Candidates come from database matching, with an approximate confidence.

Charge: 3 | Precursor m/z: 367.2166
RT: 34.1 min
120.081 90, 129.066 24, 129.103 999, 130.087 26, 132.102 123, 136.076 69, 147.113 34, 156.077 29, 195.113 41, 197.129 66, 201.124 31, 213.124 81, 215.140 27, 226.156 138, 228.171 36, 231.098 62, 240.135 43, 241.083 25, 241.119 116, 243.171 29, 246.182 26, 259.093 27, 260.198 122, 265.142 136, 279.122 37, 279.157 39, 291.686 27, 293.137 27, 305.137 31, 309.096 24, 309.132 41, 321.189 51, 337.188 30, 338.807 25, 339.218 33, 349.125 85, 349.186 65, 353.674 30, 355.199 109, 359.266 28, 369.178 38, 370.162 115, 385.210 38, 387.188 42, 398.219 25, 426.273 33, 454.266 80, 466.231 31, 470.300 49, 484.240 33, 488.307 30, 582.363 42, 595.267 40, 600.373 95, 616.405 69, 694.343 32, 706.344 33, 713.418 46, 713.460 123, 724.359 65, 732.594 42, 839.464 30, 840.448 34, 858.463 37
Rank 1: KEEPKEVKL
Match confidence: almost certain, 99%
Lower-ranked matches: nothing close
Modified residues: none
Calculated mass: 1098.6285 Da
Share of listed intensity explained: 32%
Backbone bonds with an ion: 6 of 8
Measured neutral mass: 1098.628 Da
Annotated peaks:
120.081 90 <unknown>, 129.066 24 <unknown>, 129.103 999 <unknown>, 130.087 26 <unknown>, 132.102 123 <y1>, 136.076 69 <unknown>, 147.113 34 <unknown>, 156.077 29 <unknown>, 195.113 41 <unknown>, 197.129 66 <unknown>, 201.124 31 <unknown>, 213.124 81 <unknown>, 215.140 27 <unknown>, 226.156 138 <unknown>, 228.171 36 <unknown>, 231.098 62 <unknown>, 240.135 43 <b2-H2O>, 241.083 25 <unknown>, 241.119 116 <b2-NH3>, 243.171 29 <y2-NH3>, 246.182 26 <unknown>, 259.093 27 <unknown>, 260.198 122 <y2>, 265.142 136 <unknown>, 279.122 37 <unknown>, 279.157 39 <unknown>, 291.686 27 <unknown>, 293.137 27 <unknown>, 305.137 31 <unknown>, 309.096 24 <unknown>, 309.132 41 <unknown>, 321.189 51 <unknown>, 337.188 30 <int(EPK-H2O)>, 338.807 25 <unknown>, 339.218 33 <unknown>, 349.125 85 <unknown>, 349.186 65 <unknown>, 353.674 30 <unknown>, 355.199 109 <int(EPK)>, 359.266 28 <y3>, 369.178 38 <b3-H2O>, 370.162 115 <b3-NH3>, 385.210 38 <unknown>, 387.188 42 <b3>, 398.219 25 <unknown>, 426.273 33 <unknown>, 454.266 80 <int(PKEV)>, 466.231 31 <b4-H2O>, 470.300 49 <y4-H2O>, 484.240 33 <b4>, 488.307 30 <y4>, 582.363 42 <int(PKEVK)>, 595.267 40 <unknown>, 600.373 95 <unknown>, 616.405 69 <y5>, 694.343 32 <unknown>, 706.344 33 <unknown>, 713.418 46 <unknown>, 713.460 123 <y6>, 724.359 65 <b6-NH3>, 732.594 42 <unknown>, 839.464 30 <unknown>, 840.448 34 <b7>, 858.463 37 <unknown>

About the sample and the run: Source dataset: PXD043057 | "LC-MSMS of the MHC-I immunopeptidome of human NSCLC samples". The sample material stems from Homo sapiens. The sample: material: lung tumor tissue; clinical group: non-small cell lung carcinoma; extract: MHC class I immunoprecipitation (W6/32), eluted peptides. The peptides went into the measurement without being digested by a protease. The mass spectrometer used for acquisition was orbitrap.